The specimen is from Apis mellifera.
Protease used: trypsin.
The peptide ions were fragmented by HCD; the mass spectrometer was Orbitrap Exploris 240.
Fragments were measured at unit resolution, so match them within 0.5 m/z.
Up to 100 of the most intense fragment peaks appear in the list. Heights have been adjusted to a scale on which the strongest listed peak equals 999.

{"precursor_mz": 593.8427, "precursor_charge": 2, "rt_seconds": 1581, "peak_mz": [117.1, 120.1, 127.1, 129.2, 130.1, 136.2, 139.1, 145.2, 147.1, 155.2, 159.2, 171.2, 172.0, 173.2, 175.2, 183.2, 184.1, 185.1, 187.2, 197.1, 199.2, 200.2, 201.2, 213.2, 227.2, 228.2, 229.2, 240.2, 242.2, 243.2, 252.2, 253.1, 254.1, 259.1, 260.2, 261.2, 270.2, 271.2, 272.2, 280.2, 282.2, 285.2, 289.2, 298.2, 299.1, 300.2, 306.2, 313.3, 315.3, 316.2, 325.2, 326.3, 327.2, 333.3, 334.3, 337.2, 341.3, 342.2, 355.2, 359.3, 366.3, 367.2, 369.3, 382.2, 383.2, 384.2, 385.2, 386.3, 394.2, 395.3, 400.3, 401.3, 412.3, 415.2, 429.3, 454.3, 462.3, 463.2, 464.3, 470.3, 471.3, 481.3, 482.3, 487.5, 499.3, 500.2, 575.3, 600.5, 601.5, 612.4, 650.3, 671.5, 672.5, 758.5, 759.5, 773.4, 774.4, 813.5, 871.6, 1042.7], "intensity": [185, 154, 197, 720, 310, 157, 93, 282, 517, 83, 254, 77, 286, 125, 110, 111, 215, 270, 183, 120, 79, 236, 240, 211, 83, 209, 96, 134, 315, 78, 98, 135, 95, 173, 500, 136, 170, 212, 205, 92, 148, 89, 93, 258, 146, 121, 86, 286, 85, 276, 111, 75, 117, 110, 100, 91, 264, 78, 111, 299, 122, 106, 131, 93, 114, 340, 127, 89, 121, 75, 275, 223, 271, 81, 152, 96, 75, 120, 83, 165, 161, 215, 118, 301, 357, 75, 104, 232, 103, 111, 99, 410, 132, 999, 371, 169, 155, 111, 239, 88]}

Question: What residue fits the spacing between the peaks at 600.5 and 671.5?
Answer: The peaks are 71.0 apart, matching alanine (A) with residue mass 71.0.

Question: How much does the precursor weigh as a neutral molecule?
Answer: That works out to 1185.671 Da: (m/z − 1.00728) × 2.

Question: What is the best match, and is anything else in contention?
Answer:
- GSGNLSAIQVIK | 99%

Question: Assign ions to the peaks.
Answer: a2 at 117.1 | b2-H2O at 127.1 | y1-H2O at 129.2 | b2 at 145.2 | y1 at 147.1 | b3-H2O at 184.1 | y2-H2O at 242.2 | y2 at 260.2 | b4-H2O at 298.2 | b4 at 316.2 | y3-H2O at 341.3 | y3 at 359.3 | b5-NH3 at 412.3 | b5 at 429.3 | y4-NH3 at 470.3 | y4 at 487.5 | y5 at 600.5 | y5 M+1 at 601.5 | y6 at 671.5 | y6 M+1 at 672.5 | y7 at 758.5 | y7 M+1 at 759.5 | y8 at 871.6 | y10 at 1042.7

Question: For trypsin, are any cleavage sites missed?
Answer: None.

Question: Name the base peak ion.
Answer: That peak, m/z 758.5, is y7: the last 7 residues (SAIQVIK), charge 1+.